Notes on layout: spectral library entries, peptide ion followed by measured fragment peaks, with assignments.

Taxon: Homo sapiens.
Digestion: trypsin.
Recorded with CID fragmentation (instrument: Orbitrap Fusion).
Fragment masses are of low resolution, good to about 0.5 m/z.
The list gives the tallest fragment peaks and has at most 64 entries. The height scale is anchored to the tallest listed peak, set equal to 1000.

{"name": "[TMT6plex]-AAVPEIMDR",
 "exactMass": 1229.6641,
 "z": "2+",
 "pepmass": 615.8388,
 "x": [230.28, 301.29, 372.25, 376.34, 377.34, 403.99, 443.36, 463.33, 464.32, 471.38, 495.72, 505.23, 517.22, 520.67, 523.42, 524.48, 534.28, 562.64, 566.46, 576.40, 580.39, 583.74, 586.36, 588.55, 589.59, 591.71, 594.78, 597.97, 599.41, 600.96, 602.03, 603.90, 606.66, 607.39, 626.63, 651.40, 652.87, 655.25, 662.14, 697.46, 707.21, 726.55, 735.10, 735.85, 742.94, 760.61, 765.30, 768.24, 788.29, 800.36, 806.27, 807.35, 810.32, 855.16, 859.48, 930.41, 941.45, 1001.30, 1056.20, 1072.25, 1073.18, 1074.23, 1075.24, 1076.19],
 "i": [170, 135, 267, 572, 113, 125, 92, 117, 105, 503, 446, 178, 156, 409, 872, 198, 367, 233, 332, 107, 291, 875, 105, 119, 234, 149, 628, 681, 89, 106, 151, 223, 219, 229, 433, 534, 333, 140, 1000, 496, 168, 100, 157, 323, 244, 414, 129, 93, 115, 98, 487, 149, 165, 93, 108, 258, 92, 107, 376, 223, 233, 201, 118, 99],
 "annotation": ["", "b1", "b2", "", "", "", "a3", "", "", "b3", "", "", "y4-NH3", "", "", "", "y4", "", "", "", "", "", "", "", "", "", "", "", "", "", "", "", "", "", "", "", "", "", "", "b5", "", "", "", "", "", "y6", "", "", "", "", "", "", "b6", "", "y7", "y8", "b7", "", "", "", "", "", "", ""]}
Assignment confidence: 0.99

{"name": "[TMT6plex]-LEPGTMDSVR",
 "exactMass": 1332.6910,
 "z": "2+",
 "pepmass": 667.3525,
 "x": [230.33, 248.33, 315.43, 343.35, 361.44, 376.43, 444.42, 458.31, 459.39, 472.38, 473.37, 478.71, 502.31, 514.89, 607.35, 619.41, 625.29, 626.37, 627.66, 631.99, 634.42, 635.43, 636.37, 639.71, 640.72, 641.71, 643.29, 644.45, 645.48, 646.55, 649.54, 651.10, 652.19, 653.08, 655.87, 658.51, 709.41, 727.36, 747.48, 765.28, 812.43, 837.00, 844.20, 845.26, 858.41, 859.63, 862.59, 867.92, 876.83, 920.95, 922.02, 973.60, 991.41, 1042.39, 1060.43, 1104.30, 1141.30, 1159.35, 1161.57, 1175.28, 1176.29, 1177.25, 1178.26, 1179.31],
 "i": [159, 45, 105, 194, 538, 53, 161, 31, 37, 679, 65, 32, 38, 49, 29, 37, 41, 51, 30, 57, 78, 106, 81, 28, 49, 31, 107, 49, 142, 167, 93, 29, 49, 66, 83, 257, 38, 91, 37, 40, 48, 36, 33, 29, 60, 34, 1000, 28, 189, 55, 62, 862, 227, 65, 108, 78, 29, 92, 29, 53, 119, 85, 122, 135],
 "annotation": ["", "", "a1", "b1", "y3", "", "a2", "y4-H2O", "y4-NH3", "b2", "b2 isotope", "", "", "", "y5", "", "", "b4", "", "", "", "", "", "", "", "", "", "", "", "", "", "", "", "", "", "precursor-H2O++", "b5-H2O", "b5", "y7-H2O", "", "", "", "", "", "b6", "", "y8", "", "", "", "", "b7", "y9", "", "b8", "", "", "", "", "", "", "", "", ""]}
Assignment confidence: 0.99